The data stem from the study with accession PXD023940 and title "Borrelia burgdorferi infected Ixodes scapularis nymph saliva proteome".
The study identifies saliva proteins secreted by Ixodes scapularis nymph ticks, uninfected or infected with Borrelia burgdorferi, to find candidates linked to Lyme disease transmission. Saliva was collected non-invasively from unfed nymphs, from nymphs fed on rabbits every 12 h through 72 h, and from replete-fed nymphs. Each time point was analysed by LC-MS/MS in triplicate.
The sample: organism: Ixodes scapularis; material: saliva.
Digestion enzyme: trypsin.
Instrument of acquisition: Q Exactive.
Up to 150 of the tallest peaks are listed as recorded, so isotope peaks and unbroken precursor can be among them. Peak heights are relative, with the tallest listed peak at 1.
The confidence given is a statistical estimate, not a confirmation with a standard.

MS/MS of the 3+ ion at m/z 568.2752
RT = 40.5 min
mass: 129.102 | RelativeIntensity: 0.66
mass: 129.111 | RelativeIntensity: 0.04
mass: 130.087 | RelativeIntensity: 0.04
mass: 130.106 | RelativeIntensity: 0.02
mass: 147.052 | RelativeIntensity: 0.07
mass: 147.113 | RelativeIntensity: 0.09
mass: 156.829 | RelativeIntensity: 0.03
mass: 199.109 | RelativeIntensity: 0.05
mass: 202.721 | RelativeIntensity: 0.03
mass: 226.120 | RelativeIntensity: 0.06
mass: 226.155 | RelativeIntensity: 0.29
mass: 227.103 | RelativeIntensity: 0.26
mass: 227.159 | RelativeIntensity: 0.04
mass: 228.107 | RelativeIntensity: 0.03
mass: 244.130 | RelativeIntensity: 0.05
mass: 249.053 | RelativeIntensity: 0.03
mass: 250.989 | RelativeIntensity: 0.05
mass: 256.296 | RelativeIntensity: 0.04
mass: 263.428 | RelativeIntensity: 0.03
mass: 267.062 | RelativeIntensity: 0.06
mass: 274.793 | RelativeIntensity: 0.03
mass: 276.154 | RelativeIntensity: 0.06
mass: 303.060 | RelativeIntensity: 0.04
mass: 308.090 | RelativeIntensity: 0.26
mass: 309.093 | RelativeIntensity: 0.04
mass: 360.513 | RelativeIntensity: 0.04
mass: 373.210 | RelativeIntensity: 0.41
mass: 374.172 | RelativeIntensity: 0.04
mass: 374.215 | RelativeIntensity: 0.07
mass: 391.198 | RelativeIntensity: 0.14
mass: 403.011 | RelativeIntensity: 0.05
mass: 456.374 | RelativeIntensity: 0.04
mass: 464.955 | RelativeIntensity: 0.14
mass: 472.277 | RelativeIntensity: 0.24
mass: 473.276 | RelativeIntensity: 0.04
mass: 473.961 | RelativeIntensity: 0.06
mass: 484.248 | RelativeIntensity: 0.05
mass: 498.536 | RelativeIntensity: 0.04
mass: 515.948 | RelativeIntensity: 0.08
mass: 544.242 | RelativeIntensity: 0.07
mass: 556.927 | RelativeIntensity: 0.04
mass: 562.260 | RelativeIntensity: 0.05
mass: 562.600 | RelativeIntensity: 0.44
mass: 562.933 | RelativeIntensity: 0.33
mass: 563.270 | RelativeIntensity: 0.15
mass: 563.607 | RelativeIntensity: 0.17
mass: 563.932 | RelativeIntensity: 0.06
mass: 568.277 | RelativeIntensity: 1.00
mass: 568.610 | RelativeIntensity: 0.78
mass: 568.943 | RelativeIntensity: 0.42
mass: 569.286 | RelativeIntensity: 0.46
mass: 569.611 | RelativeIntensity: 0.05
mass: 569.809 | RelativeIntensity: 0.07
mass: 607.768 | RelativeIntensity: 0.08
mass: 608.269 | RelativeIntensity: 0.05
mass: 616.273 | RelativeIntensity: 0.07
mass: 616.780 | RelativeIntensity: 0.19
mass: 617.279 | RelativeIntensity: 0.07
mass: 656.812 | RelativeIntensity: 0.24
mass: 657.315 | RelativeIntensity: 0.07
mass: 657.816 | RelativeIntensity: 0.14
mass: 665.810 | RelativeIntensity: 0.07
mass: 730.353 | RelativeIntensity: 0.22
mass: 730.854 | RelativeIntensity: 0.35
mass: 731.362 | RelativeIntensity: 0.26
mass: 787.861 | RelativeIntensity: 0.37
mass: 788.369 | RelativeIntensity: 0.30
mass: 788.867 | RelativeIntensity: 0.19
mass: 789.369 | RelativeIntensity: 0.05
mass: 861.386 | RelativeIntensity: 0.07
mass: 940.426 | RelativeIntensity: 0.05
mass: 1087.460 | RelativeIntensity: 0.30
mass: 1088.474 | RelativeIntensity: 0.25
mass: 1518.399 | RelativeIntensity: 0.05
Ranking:
  KDFPKPENC(cam)DVPEK, 0.99
Molecular formula: C74H115N19O25S; Monoisotopic mass: 1701.8032 Da; Share of listed intensity explained: 73%; Backbone bonds with an ion: 10 of 13; Measured neutral mass: 1701.804 Da; Termini: one end was not made by the enzyme
Assignments: y_1-H2O 129.102 | y_1-NH3 130.087 | y_1-H2O isotope 130.106 | y_1 147.113 | b_2-H2O 226.120 | internal PK 226.155 | b_2-NH3 227.103 | internal PK isotope 227.159 | b_2-NH3 isotope 228.107 | b_2 244.130 | y_2 276.154 | y_3 373.210 | y_6 2+ 374.172 | y_3 isotope 374.215 | b_3 391.198 | y_4 472.277 | y_4 isotope 473.276 | y_9 2+ 544.242 | parent-NH3 3+ 562.600 | parent-NH3 3+ isotope 562.933 | parent-NH3 3+ 2nd isotope 563.270 | parent-NH3 3+ 3rd isotope 563.607 | parent 3+ 568.277 | parent 3+ isotope 568.610 | parent 3+ 2nd isotope 568.943 | b_10-NH3 2+ 607.768 | b_10-NH3 2+ isotope 608.269 | b_10 2+ 616.273 | y_11 2+ 656.812 | y_11 2+ isotope 657.315 | b_11 2+ 665.810 | y_12 2+ 730.353 | y_12 2+ isotope 730.854 | y_13 2+ 787.861 | y_13 2+ isotope 788.369 | y_13 2+ 2nd isotope 788.867 | y_13 2+ 3rd isotope 789.369 | y_7 861.386 | y_9 1087.460